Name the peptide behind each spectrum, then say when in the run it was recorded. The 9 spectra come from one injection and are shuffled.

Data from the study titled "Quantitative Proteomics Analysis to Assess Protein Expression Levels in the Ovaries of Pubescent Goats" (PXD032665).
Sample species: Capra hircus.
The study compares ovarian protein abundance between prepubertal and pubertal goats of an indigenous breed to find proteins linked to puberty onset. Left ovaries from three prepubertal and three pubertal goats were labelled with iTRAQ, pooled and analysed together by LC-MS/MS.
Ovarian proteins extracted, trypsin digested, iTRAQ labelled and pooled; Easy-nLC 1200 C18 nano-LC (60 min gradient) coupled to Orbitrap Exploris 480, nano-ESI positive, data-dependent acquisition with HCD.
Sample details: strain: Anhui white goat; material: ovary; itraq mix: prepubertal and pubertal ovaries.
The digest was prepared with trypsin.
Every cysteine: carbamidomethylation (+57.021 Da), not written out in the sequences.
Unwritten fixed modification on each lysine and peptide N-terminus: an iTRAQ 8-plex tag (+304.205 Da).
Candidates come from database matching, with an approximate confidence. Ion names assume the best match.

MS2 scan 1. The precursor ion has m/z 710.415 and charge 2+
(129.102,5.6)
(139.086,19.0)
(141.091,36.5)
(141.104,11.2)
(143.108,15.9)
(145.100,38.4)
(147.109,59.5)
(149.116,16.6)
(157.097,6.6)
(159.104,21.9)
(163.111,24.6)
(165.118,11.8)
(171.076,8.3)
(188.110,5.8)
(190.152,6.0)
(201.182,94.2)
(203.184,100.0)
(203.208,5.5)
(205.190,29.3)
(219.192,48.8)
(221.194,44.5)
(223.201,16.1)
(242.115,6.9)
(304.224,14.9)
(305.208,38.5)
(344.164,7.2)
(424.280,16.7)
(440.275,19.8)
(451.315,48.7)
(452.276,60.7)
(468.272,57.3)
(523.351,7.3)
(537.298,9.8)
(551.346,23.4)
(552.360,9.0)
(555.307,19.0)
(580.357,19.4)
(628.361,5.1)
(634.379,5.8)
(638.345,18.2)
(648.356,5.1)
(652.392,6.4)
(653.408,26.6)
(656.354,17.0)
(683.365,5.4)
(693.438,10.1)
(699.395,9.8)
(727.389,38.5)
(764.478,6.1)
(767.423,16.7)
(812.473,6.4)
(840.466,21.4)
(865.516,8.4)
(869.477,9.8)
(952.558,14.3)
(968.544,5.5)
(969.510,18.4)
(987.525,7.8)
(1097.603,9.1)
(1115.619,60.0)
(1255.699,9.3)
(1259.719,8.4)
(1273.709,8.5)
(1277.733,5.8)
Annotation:
  451.315 y1
  580.357 y2
  693.438 y3
  764.478 y4
  865.516 y5
  952.558 y6
  468.272 b1
  555.307 b2
  656.354 b3
  727.389 b4
  840.466 b5
  969.510 b6
  537.298 b2-H2O
  638.345 b3-H2O
  440.275 a1
  628.361 a3
  699.395 a4
  812.473 a5
  305.208 intact tag
Top candidate: YSTALEK
P(correct): 99%
Eluted at 31.5 min

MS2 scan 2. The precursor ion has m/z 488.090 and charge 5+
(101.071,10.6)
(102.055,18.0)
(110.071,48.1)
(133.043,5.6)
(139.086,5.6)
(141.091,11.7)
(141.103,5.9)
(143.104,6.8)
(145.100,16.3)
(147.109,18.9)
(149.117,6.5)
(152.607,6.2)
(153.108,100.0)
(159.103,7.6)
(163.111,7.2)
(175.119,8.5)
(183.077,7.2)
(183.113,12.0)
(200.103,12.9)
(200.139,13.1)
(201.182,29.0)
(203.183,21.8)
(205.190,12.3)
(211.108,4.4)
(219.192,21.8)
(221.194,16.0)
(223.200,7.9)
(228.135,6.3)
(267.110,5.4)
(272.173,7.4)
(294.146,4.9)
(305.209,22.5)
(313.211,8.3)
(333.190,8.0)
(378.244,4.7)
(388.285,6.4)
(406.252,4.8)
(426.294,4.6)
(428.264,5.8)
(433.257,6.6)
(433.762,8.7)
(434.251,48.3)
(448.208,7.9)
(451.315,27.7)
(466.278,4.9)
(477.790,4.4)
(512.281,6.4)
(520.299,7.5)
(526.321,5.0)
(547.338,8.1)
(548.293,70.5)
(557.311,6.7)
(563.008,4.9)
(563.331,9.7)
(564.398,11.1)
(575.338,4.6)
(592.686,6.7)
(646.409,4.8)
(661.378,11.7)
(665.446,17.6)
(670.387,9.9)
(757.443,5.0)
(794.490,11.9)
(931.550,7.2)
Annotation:
  451.315 y1
  564.398 y2
  665.446 y3
  794.490 y4
  931.550 y5
  466.278 y5(2+)
  526.321 y8(3+)
  592.686 y10(3+)
  434.251 b1
  548.293 b2
  661.378 b3
  520.299 a2
  101.071 Q immonium
  102.055 E immonium
  110.071 H immonium
  305.209 intact tag
Top candidate: ENLAQVNKHETLK
P(correct): 99%
Eluted at 29.8 min

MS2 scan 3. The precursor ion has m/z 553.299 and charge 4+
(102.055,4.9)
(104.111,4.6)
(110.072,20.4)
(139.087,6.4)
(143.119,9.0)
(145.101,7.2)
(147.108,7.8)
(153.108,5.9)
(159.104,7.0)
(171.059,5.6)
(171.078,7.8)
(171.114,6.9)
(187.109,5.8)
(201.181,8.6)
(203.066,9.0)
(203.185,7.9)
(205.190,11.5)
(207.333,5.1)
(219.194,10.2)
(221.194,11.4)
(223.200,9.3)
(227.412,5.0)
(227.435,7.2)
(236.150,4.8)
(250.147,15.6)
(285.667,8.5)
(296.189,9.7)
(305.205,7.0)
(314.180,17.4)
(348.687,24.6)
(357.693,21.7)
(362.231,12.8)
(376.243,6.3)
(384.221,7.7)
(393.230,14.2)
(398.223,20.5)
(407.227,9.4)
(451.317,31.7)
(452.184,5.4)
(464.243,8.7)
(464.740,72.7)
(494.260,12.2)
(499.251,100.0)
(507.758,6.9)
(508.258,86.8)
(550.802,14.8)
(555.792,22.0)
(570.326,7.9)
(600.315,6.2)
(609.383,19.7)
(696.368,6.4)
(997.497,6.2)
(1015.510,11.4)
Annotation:
  451.317 y1
  609.383 y3
  362.231 b1
  250.147 b2(2+)
  570.326 b3
  285.667 b3(2+)
  314.180 b4(2+)
  357.693 b5(2+)
  407.227 b6(2+)
  464.740 b7(2+)
  1015.510 b8
  508.258 b8(2+)
  600.315 b10(2+)
  296.189 y3-H2O(2+)
  696.368 b5-H2O
  348.687 b5-H2O(2+)
  398.223 b6-H2O(2+)
  997.497 b8-H2O
  499.251 b8-H2O(2+)
  555.792 b9-H2O(2+)
  203.066 int. DS
  110.072 H immonium
Top candidate: GHAGSVDSIAVDSTGTK
P(correct): 99%
Eluted at 29.4 min

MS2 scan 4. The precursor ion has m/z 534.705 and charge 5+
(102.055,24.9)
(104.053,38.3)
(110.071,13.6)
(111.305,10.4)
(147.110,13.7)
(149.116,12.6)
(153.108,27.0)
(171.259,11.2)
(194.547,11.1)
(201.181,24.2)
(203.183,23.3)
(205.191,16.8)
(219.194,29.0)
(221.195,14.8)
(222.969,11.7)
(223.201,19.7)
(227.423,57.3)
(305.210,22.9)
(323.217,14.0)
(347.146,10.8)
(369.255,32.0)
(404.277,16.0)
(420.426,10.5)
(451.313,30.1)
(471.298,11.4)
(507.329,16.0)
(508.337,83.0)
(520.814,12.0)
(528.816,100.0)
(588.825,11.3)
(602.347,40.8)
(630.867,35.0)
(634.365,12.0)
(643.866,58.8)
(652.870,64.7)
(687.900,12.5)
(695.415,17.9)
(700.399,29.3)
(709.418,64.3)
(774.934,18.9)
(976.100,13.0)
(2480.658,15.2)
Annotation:
  451.313 y1
  508.337 y2
  369.255 b1(2+)
  471.298 b3(2+)
  528.816 b4(2+)
  602.347 b5(2+)
  652.870 b6(2+)
  709.418 b7(2+)
  774.934 b8(2+)
  643.866 b6-H2O(2+)
  700.399 b7-H2O(2+)
  102.055 E immonium
  104.053 M immonium
  305.210 intact tag
Top candidate: KGFDFTLMVAGESGLGK
P(correct): 99%
Eluted at 51.3 min

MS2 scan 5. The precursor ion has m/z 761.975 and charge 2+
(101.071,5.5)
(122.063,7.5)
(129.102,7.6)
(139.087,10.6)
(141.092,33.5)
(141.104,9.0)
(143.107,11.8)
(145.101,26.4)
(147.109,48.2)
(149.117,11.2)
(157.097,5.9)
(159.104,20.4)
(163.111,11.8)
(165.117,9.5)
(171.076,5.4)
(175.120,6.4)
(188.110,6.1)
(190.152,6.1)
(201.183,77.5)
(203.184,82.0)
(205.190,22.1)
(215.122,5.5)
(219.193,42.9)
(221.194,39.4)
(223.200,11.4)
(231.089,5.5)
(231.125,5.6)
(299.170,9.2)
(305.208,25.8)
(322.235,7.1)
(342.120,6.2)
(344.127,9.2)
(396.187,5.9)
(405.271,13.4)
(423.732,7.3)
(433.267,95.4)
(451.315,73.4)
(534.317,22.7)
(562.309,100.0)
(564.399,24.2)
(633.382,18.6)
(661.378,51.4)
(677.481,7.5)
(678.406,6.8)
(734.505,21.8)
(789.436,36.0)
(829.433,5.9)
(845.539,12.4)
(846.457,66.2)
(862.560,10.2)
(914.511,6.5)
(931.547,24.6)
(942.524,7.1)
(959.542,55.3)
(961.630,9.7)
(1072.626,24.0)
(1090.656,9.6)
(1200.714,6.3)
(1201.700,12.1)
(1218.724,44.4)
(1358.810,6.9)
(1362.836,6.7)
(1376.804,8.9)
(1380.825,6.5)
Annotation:
  451.315 y1
  564.399 y2
  677.481 y3
  734.505 y4
  862.560 y5
  961.630 y6
  433.267 b1
  562.309 b2
  661.378 b3
  789.436 b4
  846.457 b5
  959.542 b6
  1072.626 b7
  845.539 y5-NH3
  829.433 b5-NH3
  405.271 a1
  534.317 a2
  633.382 a3
  931.547 a6
  299.170 int. QGL
  101.071 Q immonium
  305.208 intact tag
Top candidate: QEVQGLIK
P(correct): 99%
Eluted at 36.1 min

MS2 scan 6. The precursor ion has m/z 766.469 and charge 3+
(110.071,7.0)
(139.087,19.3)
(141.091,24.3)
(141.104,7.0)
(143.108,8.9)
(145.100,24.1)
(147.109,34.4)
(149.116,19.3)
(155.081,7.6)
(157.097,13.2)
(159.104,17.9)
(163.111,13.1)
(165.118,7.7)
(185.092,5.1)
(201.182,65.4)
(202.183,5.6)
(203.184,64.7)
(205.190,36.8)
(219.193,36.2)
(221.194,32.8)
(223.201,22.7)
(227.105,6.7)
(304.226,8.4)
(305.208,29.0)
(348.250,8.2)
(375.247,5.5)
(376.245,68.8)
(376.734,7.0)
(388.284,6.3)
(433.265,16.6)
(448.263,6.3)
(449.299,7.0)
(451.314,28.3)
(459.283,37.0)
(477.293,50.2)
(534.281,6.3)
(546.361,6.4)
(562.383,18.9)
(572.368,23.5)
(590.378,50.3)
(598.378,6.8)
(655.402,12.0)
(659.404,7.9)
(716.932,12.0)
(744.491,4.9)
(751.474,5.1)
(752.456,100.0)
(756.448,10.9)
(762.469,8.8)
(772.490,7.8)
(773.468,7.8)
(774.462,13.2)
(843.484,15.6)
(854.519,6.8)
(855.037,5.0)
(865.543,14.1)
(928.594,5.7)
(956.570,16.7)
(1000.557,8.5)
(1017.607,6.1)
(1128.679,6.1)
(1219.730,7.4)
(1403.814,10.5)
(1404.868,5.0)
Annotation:
  451.314 y1
  598.378 y2
  655.402 y3
  752.456 y4
  376.734 y4(2+)
  865.543 y5
  433.265 y5(2+)
  762.469 y8(2+)
  854.519 y10(2+)
  376.245 b1
  477.293 b2
  590.378 b3
  774.462 b5
  1000.557 b7
  716.932 b8(2+)
  773.468 b9(2+)
  459.283 b2-H2O
  572.368 b3-H2O
  756.448 b5-H2O
  348.250 a1
  449.299 a2
  562.383 a3
  155.081 int. PG
  157.097 int. PS-CO
  185.092 int. PS
  659.404 int. PEK
  843.484 int. PSPEK
  956.570 int. PSPEKL
  305.208 intact tag
Top candidate: ATLPSPEKLPGFK
P(correct): 99%
Eluted at 42.8 min

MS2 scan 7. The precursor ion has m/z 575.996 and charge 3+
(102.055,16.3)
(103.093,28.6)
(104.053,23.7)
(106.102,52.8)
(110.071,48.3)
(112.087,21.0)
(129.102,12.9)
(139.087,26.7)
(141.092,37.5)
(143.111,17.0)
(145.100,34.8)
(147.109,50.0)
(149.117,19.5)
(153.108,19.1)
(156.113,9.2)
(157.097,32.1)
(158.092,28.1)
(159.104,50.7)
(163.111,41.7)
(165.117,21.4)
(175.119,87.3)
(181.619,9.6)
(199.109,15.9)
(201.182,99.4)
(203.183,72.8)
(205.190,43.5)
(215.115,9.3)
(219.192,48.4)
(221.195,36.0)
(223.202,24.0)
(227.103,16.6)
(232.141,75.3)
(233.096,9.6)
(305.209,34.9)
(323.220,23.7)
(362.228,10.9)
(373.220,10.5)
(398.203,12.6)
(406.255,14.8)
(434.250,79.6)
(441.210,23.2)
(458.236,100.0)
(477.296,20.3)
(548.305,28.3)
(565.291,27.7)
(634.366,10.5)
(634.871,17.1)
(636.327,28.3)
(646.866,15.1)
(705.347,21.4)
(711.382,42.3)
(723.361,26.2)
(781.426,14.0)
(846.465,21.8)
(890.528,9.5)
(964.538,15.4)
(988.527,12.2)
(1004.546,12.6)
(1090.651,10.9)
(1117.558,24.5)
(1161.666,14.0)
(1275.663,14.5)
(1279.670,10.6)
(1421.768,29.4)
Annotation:
  175.119 y1
  232.141 y2
  458.236 y4
  890.528 y5
  1090.651 y7
  1161.666 y8
  646.866 y9(2+)
  434.250 b1
  565.291 b2
  636.327 b3
  723.361 b4
  634.871 b6(2+)
  158.092 y1-NH3
  215.115 y2-NH3
  441.210 y4-NH3
  705.347 b4-H2O
  406.255 a1
  102.055 E immonium
  104.053 M immonium
  112.087 R-NH3 immonium
  305.209 intact tag
Top candidate: EMASLKPEGR
P(correct): 99%
Eluted at 29.8 min

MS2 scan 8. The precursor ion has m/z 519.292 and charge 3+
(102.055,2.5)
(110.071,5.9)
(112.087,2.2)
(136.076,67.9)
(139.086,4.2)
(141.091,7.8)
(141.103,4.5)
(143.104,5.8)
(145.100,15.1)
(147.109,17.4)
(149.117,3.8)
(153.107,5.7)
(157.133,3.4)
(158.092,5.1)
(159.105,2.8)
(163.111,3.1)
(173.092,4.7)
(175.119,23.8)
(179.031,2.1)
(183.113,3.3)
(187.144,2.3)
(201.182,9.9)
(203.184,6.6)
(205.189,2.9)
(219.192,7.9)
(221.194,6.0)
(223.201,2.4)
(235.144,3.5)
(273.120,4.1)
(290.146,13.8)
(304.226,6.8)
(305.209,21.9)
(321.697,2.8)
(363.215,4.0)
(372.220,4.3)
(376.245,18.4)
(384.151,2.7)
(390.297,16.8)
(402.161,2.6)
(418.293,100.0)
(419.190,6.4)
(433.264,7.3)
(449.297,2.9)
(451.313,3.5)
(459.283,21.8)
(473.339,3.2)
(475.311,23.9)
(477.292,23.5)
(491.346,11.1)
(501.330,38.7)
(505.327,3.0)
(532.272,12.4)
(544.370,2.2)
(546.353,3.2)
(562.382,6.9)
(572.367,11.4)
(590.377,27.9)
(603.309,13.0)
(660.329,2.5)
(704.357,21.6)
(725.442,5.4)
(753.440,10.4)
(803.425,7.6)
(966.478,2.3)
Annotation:
  175.119 y1
  290.146 y2
  419.190 y3
  532.272 y4
  603.309 y5
  704.357 y6
  803.425 y7
  966.478 y8
  376.245 b1
  477.292 b2
  590.377 b3
  753.440 b4
  158.092 y1-NH3
  273.120 y2-NH3
  402.161 y3-NH3
  459.283 b2-H2O
  572.367 b3-H2O
  449.297 a2
  562.382 a3
  173.092 int. TA
  102.055 E immonium
  112.087 R-NH3 immonium
  136.076 Y immonium
Top candidate: ATLYVTAIEDR
P(correct): 99%
Eluted at 45.9 min

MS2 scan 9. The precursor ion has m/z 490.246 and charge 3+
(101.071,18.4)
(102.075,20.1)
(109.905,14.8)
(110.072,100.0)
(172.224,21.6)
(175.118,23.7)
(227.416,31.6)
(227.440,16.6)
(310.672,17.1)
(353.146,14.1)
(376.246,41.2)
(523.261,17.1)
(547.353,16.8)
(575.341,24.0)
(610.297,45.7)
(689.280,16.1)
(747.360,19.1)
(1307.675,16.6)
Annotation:
  175.118 y1
  523.261 y4
  610.297 y5
  747.360 y6
  376.246 b1
  575.341 b3
  547.353 a3
  101.071 Q immonium
  110.072 H immonium
Top candidate: AAQM[+15.9949]HSGYQR
P(correct): 99%
Eluted at 15.1 min